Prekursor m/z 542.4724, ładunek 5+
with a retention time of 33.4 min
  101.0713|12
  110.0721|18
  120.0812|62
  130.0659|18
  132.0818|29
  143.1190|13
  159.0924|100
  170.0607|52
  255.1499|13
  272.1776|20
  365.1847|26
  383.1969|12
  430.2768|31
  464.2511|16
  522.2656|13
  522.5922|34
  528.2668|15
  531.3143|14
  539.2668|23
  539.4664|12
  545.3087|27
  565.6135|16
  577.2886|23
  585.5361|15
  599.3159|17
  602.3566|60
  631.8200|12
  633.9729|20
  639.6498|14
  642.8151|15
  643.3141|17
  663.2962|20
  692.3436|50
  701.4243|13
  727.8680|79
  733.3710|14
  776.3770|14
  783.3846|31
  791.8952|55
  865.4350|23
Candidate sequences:
- WLAHDGLWFQAVEREHGMDAAIR (probable, 90%)
PTMs: none | Formula: C122H178N36O33S | Calculated monoisotopic mass: 2707.3078 Da | Precursor mass error: +6.6 ppm | Backbone bonds with an ion: 8 of 22 | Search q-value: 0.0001 | Residues the ladder does not order: W1-W8, E13-H16, G17-M18, A20-R23
Ions assigned:
imm(Q)	101.0713
imm(H)	110.0721
imm(F)	120.0812
imm(W)	159.0924
a2	272.1776
y4	430.2768
y14³⁺	528.2668
y5	545.3087
y15³⁺	577.2886
y11²⁺	642.8151
y11²⁺+i	643.3141
y12²⁺	692.3436
y13²⁺	727.8680
y7	733.3710
y14-NH3²⁺	783.3846
y14²⁺	791.8952
y15²⁺	865.4350

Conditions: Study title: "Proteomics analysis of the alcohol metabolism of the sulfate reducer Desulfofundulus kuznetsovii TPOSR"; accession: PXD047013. The biological material was derived from Desulfofundulus sp. TPOSR. The sample: strain: TPOSR (DSM 110707); genome: GCF_011393055.1; material: cells; treatment: lactate (20 mM) as electron donor; time: mid-exponential phase. Proteins were proteolysed with trypsin. The mass spectrometer used was Orbitrap Exploris 480, with HCD as the fragmentation method.